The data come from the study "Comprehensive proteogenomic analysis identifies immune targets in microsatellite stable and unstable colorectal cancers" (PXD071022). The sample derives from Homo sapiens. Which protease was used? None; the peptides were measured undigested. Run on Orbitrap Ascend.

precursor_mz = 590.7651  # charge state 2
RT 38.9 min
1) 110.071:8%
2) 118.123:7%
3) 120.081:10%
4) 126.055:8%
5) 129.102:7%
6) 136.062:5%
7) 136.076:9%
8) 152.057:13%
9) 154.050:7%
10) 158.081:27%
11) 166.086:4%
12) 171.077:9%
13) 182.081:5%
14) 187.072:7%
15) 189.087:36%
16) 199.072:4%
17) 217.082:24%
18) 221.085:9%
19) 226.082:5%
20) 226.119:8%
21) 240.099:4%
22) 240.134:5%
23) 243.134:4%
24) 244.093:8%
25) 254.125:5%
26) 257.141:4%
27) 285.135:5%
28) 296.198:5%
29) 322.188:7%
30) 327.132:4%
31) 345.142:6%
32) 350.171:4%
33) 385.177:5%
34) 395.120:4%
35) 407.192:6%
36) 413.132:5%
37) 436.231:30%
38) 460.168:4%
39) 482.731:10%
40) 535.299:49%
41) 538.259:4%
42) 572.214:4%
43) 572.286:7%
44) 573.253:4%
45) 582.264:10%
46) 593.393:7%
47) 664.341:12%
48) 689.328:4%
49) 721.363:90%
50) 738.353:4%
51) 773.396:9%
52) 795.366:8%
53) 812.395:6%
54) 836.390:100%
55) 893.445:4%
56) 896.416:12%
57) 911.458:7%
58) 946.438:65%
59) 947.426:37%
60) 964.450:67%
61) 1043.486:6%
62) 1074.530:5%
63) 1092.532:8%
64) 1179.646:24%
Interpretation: SEQDGEVNRF
Reliability: 99%
Molecular formula: C48H73N15O20
Matched intensity: 64%
Cleavages seen: 8 of 9
Source protein: Intermediate filament family orphan 2 (IFFO2, Q5TF58)
Protein's organism: Homo sapiens
Measured neutral mass: 1179.516 Da
Stretches of unproven order: S1-E2
Ions assigned: y(1)+ (166.086); y(2)+ (322.188); y(3)+ (436.231); y(4)+ (535.299); y(5)+ (664.341); y(6)+ (721.363); y(7)+ (836.390); y(8)+ (964.450); y(8)++ (482.731); b(2)+ (217.082); b(3)+ (345.142); b(4)+ (460.168); y(8)-H2O+ (946.438); y(8)-NH3+ (947.426); b(2)-H2O+ (199.072); b(3)-H2O+ (327.132); a(2)+ (189.087); internal-GE (187.072); internal-QD (244.093); immonium F (120.081)